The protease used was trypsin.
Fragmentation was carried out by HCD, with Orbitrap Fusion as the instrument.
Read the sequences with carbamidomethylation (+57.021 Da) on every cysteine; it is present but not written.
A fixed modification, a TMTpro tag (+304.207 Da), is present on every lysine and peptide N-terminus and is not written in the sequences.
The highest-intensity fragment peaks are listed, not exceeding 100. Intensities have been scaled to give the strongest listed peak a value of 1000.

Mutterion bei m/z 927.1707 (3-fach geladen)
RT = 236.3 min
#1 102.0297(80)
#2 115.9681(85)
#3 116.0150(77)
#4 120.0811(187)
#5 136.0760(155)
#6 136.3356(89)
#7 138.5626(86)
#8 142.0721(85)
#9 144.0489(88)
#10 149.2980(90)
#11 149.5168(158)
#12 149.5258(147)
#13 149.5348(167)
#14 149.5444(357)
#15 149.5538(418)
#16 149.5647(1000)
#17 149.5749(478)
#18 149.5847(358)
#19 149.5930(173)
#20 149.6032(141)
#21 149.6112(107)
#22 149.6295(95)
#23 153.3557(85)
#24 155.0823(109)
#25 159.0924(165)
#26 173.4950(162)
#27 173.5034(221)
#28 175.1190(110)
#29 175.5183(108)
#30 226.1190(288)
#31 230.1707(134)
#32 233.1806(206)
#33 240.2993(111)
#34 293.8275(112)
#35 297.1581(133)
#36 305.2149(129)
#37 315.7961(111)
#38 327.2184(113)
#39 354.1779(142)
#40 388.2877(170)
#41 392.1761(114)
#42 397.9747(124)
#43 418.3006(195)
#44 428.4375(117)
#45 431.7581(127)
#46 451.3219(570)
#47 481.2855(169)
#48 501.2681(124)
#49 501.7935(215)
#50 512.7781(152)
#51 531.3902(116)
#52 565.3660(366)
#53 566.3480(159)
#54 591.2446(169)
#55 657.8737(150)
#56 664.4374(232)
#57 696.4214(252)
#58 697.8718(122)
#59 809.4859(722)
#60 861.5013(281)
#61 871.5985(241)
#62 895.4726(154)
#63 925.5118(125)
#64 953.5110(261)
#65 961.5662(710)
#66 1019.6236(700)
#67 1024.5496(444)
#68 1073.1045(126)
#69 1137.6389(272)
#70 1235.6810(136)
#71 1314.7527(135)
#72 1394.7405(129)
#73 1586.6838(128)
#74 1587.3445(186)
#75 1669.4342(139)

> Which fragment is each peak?
120.0811	F immonium
226.1190	int(APG)
297.1581	int(AQP)
305.2149	cleaved tag
354.1779	int(QPQ)
418.3006	b1
451.3219	y1
481.2855	y6²⁺
565.3660	b2
566.3480	y2
657.8737	y10²⁺
664.4374	b3
925.5118	a5
953.5110	b5
961.5662	y6
1024.5496	b6
1137.6389	b7
1394.7405	b9

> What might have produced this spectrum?
LFVCEALQEAPGAQPQAVDK
ID confidence: 0.99

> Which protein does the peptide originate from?
Intraflagellar transport protein 140 homolog (Ift140, E9PY46), residues 660 to 679.

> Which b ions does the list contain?
b1, b2, b3, b5, b6, b7 and b9.

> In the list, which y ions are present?
y1, y2, y6 and y10.

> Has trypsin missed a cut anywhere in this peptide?
There are none.